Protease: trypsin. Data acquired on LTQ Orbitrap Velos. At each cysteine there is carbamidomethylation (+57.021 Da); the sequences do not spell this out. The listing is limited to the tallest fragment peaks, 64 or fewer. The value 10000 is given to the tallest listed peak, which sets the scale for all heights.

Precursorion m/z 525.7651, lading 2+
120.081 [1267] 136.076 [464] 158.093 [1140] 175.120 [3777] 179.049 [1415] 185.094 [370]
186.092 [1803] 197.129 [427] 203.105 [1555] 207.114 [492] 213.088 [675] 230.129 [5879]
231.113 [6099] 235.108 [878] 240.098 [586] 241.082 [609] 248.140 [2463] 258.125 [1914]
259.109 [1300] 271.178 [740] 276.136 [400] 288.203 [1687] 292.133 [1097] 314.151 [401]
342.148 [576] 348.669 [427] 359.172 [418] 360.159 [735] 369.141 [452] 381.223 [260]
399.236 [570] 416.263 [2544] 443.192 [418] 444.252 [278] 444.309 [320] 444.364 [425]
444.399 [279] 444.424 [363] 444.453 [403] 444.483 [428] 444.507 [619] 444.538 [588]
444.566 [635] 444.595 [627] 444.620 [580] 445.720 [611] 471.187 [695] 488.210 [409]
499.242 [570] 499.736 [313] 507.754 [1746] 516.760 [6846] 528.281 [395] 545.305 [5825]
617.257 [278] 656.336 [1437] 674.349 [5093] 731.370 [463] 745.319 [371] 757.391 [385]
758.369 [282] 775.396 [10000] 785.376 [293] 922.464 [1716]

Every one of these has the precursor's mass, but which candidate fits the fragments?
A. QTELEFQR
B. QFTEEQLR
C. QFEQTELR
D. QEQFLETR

QFTEEQLR, labeled B. Number of matched b and y ions: 2 for A, 8 for B, 5 for C and 2 for D.

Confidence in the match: very strong
Marked peaks: 775.396 -> y6 | 516.760 -> prec-H2O^2+ | 545.305 -> y4 | 674.349 -> y5 | 175.120 -> y1 | 416.263 -> y3 | 248.140 -> a2 | 258.125 -> b2-H2O | 922.464 -> y7 | 288.203 -> y2 | 656.336 -> y5-H2O | 259.109 -> b2-NH3 | 120.081 -> immonium F | 158.093 -> y1-NH3 | 271.178 -> y2-NH3 | 360.159 -> b3-NH3 | 399.236 -> y3-NH3 | 359.172 -> b3-H2O | 488.210 -> b4-H2O | 276.136 -> b2 | 528.281 -> y4-NH3 | 757.391 -> y6-H2O | 745.319 -> b6-H2O | 758.369 -> y6-NH3 | 617.257 -> b5-H2O